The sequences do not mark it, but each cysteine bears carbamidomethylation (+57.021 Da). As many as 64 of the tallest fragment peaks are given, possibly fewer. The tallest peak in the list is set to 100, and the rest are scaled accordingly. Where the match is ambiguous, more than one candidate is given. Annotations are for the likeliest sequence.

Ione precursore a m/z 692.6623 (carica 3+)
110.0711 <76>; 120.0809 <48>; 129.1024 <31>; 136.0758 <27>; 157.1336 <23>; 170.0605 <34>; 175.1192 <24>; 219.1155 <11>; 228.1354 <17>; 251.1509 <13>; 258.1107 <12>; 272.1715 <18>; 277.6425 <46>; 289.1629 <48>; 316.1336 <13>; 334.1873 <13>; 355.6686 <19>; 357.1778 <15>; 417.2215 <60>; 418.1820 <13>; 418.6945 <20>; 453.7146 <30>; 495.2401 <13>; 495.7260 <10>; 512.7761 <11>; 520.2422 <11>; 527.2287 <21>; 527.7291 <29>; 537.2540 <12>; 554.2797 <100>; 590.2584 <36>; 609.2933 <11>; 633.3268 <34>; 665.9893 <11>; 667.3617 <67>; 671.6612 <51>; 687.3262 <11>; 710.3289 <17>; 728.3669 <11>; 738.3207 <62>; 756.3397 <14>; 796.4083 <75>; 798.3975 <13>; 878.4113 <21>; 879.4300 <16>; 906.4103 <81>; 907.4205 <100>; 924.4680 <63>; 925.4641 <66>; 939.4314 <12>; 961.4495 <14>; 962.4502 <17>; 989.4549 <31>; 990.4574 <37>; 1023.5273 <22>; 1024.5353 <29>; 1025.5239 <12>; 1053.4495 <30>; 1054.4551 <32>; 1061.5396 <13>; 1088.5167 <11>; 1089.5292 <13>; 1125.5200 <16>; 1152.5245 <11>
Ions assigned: 175.12 y1, 289.16 y3, 417.22 y4, 554.28 y5, 277.64 y5++, 667.36 y6, 334.19 y6++, 796.41 y7, 924.47 y8, 1023.53 y9, 738.32 b6, 906.41 b8, 453.71 b8++, 1053.45 b9, 527.23 b9++, 1152.52 b10, 537.25 y5-NH3, 989.45 b9-CH4SO, 1088.52 b10-CH4SO, 710.33 a6, 228.14 VQ internal, 251.15 LH internal, 258.11 QE internal, 316.13 PAM[+15.9949] internal, 357.18 VQE internal, 110.07 Imm-H, 120.08 Imm-F, 925.46 y8 iso1, 990.46 b9-CH4SO iso1, 1054.46 b9 iso1, 1089.53 b10-CH4SO iso1
Match: DGFRDFPAM[+15.9949]VQELHQGGR (0.99)
PTMs: oxidation on M9; Error: +0.4 ppm; Bonds covered: 10 of 17; From protein: Lysosomal alpha-glucosidase (GAA, P10253); Location: 419-436

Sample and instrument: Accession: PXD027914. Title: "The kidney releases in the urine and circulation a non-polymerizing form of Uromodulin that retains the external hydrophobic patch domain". Biological source: Homo sapiens. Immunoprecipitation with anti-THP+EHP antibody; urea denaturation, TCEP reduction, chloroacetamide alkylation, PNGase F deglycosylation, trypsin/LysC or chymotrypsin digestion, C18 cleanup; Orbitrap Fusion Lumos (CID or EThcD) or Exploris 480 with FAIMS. Proteolysis: trypsin. MS2 fragmentation method: HCD.